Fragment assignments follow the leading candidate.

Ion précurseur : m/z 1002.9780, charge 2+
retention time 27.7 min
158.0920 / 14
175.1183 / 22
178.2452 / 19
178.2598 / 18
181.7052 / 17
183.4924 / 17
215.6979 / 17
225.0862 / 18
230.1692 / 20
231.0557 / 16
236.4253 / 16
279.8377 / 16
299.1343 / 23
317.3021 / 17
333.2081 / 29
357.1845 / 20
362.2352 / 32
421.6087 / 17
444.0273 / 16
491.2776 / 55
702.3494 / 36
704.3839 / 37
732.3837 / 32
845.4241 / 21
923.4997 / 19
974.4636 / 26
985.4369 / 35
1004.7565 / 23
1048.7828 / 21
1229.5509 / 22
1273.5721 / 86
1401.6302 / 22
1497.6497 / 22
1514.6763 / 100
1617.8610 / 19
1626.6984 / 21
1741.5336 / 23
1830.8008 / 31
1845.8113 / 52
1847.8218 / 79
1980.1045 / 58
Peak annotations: 158.0920: y1-NH3, 175.1183: y1, 299.1343: internal P[+15.9949]GQ, 362.2352: b1, 491.2776: b2, 702.3494: y7, 704.3839: a5, 732.3837: b5, 845.4241: b6, 974.4636: y10, 1273.5721: y13, 1401.6302: y15, 1497.6497: y16-NH3, 1514.6763: y16, 1626.6984: y17-NH3
Suggested sequence: [+304.2071]-GEP[+15.9949]GAP[+15.9949]GENGTP[+15.9949]GQTGAR, probability 0.40
Precursor neutral mass: 2003.941 Da

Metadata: Organism(s): Homo sapiens. The study asks whether the natural product sanglifehrin A, which targets the collagen chaperone cyclophilin B, reduces collagen secretion by activated myofibroblasts. The secreted proteins of TGF-beta1-stimulated IMR-90 lung fibroblasts, with and without sanglifehrin A, were profiled by TMT-labelled quantitative proteomics. Each run holds a fraction of one multiplexed pool. Recorded for this sample: strain: IMR-90; material: lung fibroblast culture supernatant (secretome); method: TMT multiplexed, Orbitrap Fusion Lumos; extract: tryptic peptides. Protease for the digest: trypsin.